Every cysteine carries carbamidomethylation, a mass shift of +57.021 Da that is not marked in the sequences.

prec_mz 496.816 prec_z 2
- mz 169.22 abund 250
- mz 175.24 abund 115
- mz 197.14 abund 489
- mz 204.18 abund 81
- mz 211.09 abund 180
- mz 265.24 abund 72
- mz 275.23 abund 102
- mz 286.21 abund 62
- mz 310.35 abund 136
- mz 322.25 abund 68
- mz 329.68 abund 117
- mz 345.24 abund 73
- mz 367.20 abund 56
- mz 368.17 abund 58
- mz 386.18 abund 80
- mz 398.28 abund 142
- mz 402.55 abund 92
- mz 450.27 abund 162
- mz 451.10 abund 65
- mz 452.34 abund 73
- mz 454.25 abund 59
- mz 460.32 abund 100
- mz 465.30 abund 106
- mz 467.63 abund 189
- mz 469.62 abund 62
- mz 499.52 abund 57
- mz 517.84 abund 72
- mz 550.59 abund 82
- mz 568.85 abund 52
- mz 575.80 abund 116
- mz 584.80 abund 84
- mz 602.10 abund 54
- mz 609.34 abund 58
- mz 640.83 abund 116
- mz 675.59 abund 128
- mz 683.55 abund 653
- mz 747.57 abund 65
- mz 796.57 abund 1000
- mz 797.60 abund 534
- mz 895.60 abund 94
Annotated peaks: y1 175.24 | y6 683.55 | y7 796.57 | y8 895.60 | b2 197.14 | b3 310.35 | b4 367.20 | y5-17 609.34 | a2 169.22 | y7 iso1 797.60
What it could be:
1. PVLGQPIIR: firm, 98%
Modified residues: none; Formula: C46H81N13O11; Theoretical neutral mass: 991.6179 Da; Matched intensity: 55%; Backbone bonds with an ion: 5 of 8; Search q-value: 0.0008; Neutral mass: 991.617 Da; Cleavage: one end was not made by the enzyme; Order not fixed by the main ion series: Q5-I8

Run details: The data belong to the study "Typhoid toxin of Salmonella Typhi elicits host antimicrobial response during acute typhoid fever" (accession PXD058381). This sample is of Homo sapiens origin. Sample conditions: material: blood plasma, immunodepleted of 14 abundant proteins. Digestion of the proteins employed trypsin. Fragmentation was carried out by CID, with LTQ Orbitrap Elite as the instrument. Low-resolution MS/MS; allow 0.5 m/z on fragment masses.